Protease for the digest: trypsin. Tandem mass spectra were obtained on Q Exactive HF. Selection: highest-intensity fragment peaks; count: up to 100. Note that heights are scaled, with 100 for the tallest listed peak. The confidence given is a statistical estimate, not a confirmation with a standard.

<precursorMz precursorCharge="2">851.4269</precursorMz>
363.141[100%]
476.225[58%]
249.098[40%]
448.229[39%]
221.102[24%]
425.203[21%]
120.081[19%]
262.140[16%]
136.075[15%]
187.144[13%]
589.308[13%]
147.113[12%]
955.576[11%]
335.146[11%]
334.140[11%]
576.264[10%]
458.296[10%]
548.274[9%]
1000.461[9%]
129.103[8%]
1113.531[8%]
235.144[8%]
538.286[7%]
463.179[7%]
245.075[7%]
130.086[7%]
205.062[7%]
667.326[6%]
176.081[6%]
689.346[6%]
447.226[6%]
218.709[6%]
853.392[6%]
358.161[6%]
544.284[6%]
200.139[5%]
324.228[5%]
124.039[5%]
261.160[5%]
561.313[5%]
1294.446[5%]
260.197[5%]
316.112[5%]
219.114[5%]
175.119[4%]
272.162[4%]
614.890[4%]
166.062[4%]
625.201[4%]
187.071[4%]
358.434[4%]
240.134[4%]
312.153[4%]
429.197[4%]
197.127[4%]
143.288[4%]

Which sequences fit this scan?
* (pyro)-QHNLIIFADEIYDK (very strong, 99%)

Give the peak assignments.
- 147.113: y1
- 262.140: y2
- 425.203: y3
- 538.286: y4
- 667.326: y5
- 853.392: y7
- 1000.461: y8
- 249.098: b2
- 363.141: b3
- 476.225: b4
- 589.308: b5
- 129.103: y1-H2O
- 130.086: y1-NH3
- 548.274: y9-H2O^2
- 221.102: a2
- 335.146: a3
- 448.229: a4
- 561.313: a5
- 187.071: internal AD
- 219.114: internal FA
- 245.075: internal DE
- 261.160: internal IF
- 316.112: internal ADE
- 334.140: internal FAD
- 358.161: internal DEI
- 429.197: internal ADEI
- 447.226: internal IFAD
- 463.179: internal FADE
- 120.081: imm. F
- 136.075: imm. Y